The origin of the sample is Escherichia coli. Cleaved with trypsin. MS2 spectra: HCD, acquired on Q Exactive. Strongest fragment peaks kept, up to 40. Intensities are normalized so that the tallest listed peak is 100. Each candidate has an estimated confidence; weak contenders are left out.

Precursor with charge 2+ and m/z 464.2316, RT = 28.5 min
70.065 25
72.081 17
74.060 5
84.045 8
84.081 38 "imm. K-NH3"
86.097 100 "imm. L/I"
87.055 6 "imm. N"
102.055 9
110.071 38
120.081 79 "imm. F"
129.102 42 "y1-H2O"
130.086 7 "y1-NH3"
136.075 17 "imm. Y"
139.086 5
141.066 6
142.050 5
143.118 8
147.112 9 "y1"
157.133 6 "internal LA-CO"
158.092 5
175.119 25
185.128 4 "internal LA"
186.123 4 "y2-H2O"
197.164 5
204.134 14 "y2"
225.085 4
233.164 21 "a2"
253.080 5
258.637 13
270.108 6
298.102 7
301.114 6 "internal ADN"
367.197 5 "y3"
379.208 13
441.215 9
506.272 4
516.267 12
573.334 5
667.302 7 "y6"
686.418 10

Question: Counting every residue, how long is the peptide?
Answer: A total of 8 residues.

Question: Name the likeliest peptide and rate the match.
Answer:
#1 FLADNYGK - 0.99

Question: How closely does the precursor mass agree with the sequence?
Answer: Calculated m/z: 464.2322; error: -1.2 ppm.

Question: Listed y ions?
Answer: y1, y2, y3 and y6.